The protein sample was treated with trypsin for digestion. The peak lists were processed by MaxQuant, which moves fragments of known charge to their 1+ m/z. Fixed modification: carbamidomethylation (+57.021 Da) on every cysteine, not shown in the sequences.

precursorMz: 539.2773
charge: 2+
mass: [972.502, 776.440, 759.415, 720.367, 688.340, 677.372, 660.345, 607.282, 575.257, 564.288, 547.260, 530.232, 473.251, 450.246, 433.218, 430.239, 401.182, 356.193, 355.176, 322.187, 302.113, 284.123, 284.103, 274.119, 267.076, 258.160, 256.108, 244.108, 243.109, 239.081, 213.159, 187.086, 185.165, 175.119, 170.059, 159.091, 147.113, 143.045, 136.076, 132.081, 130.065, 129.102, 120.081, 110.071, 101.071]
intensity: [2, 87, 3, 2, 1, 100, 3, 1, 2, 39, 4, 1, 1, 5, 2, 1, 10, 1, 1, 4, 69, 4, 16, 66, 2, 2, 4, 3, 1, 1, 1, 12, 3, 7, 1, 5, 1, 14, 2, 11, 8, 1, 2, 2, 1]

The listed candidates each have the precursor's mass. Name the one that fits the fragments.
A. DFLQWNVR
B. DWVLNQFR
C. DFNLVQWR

Result: B, DWVLNQFR.

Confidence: secure
Peak identities:
- y5, 677.372
- y6, 776.440
- b2, 302.113
- a2, 274.119
- y4, 564.288
- b2-H2O, 284.103
- b3, 401.182
- y1, 175.119
- y3, 450.246
- imm W, 159.091
- y2, 322.187
- y4-NH3, 547.260
- int(VL-CO), 185.165
- y6-NH3, 759.415
- y5-NH3, 660.345
- imm F, 120.081
- y3-NH3, 433.218
- int(LNQ), 356.193
- int(NQ), 243.109
- int(VL), 213.159
- imm Q, 101.071
- y7-NH3++, 473.251